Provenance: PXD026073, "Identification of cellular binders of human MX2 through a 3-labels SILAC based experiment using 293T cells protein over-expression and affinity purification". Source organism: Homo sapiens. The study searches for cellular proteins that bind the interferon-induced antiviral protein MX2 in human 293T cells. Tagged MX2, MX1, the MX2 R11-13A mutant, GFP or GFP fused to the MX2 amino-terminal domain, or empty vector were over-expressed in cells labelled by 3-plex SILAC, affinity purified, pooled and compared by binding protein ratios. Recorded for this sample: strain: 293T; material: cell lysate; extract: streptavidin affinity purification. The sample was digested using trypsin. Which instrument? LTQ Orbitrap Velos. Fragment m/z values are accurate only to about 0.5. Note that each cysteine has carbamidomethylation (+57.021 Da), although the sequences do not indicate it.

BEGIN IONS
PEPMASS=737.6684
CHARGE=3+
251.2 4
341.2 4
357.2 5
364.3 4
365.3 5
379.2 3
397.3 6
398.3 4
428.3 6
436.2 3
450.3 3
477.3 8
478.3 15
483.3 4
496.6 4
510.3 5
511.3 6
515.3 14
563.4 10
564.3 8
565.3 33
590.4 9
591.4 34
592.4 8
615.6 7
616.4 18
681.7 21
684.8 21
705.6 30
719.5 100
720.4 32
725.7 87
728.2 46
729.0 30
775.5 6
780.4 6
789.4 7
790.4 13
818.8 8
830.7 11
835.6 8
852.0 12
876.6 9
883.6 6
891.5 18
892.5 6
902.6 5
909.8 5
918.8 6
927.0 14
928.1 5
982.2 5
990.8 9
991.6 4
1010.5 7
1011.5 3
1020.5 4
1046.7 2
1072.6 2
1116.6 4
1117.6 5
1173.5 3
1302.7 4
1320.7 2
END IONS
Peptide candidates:
1. ETQTDSISR[Label:13C(6)15N(4)]YETSSTSAGDR[Label:13C(6)15N(4)] | 0.99
Modifications: a heavy SILAC label on R9 and a heavy SILAC label on R20
Formula: C74[13C]12H139N19[15N]8O40
Theoretical neutral mass: 2209.9838 Da
Share of listed intensity explained: 17%
Backbone bonds with an ion: 11 of 19
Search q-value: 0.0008
From protein: Protein phosphatase 1 regulatory subunit 12A (PPP1R12A, O14974)
Location: 881-900
Ions assigned: {"341.2": "b3-H2O", "357.2": "y3", "428.3": "y4", "515.3": "y5", "616.4": "y6", "790.4": "y8", "818.8": "y15++", "876.6": "y16++", "891.5": "y9", "927.0": "y17++", "990.8": "y18++", "1010.5": "b9-H2O", "1020.5": "y10", "1302.7": "b11-H2O", "1320.7": "b11"}